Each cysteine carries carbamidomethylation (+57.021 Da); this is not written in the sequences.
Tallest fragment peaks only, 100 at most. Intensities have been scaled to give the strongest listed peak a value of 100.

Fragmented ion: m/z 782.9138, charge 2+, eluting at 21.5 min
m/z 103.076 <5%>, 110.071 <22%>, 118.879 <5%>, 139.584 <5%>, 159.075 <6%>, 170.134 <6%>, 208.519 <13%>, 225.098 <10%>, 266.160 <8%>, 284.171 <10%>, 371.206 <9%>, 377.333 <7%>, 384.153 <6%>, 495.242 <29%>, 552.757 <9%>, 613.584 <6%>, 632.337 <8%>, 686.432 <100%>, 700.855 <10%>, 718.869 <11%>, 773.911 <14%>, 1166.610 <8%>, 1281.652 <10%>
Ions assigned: 284.171 -> y2+ +HK, 371.206 -> y3+ +S, 159.075 -> b2+ +SA, 1281.652 -> b13+, 266.160 -> y2-H2O+, 632.337 -> b13-H2O++, 700.855 -> b14-H2O++, 773.911 -> precursor-H2O++, 110.071 -> H immonium
Ranked matches:
1) SATSSASRPHVLSHK (confidence 0.60)
Precursor neutral mass: 1563.813 Da

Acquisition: Species: Homo sapiens. Sample conditions: run type: fraction series; material: kidney cortex biopsy, pooled; fraction: gel slice 06. Protein digestion was performed with trypsin. Source instrument: Q Exactive HF.